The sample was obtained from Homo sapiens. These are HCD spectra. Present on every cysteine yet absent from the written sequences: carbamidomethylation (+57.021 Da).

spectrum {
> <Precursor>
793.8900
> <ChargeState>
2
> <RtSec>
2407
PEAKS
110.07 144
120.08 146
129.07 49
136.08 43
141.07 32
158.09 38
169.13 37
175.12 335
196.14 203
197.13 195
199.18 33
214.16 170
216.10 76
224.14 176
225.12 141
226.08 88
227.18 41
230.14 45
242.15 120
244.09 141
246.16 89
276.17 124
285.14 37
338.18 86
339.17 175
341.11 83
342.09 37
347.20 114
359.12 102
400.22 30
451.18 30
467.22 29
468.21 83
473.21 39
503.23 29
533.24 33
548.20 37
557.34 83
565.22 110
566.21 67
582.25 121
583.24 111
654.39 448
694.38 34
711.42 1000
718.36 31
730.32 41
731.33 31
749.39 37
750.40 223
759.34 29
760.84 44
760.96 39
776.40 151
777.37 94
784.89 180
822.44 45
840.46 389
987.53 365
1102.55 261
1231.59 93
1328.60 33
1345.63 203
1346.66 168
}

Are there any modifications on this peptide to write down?
Negative.

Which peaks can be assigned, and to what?
  175.12 y1
  276.17 y2
  347.20 y3
  557.34 y5
  654.39 y6
  711.42 y7
  840.46 y8
  987.53 y9
  1102.55 y10
  1231.59 y11
  1345.63 y12
  242.15 b2
  158.09 y1-17
  822.44 y8-18
  1328.60 y12-17
  224.14 b2-18
  225.12 b2-17
  338.18 b3-18
  339.17 b3-17
  467.22 b4-18
  468.21 b4-17
  582.25 b5-18
  583.24 b5-17
  214.16 a2
  784.89 parent-18^2
  216.10 int(NE-28)
  226.08 int(NE-18)
  244.09 int(NE)
  341.11 int(NED-18)
  359.12 int(NED)
  120.08 imm(F)

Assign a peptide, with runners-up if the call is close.
QLNEDFEGPPLATR
Probability correct: 99%

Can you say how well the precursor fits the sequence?
The theoretical m/z is 793.8941, which gives an error of -5.2 ppm.

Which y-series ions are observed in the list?
y1, y2, y3, y5, y6, y7, y8, y9, y10, y11 and y12.

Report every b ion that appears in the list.
b2.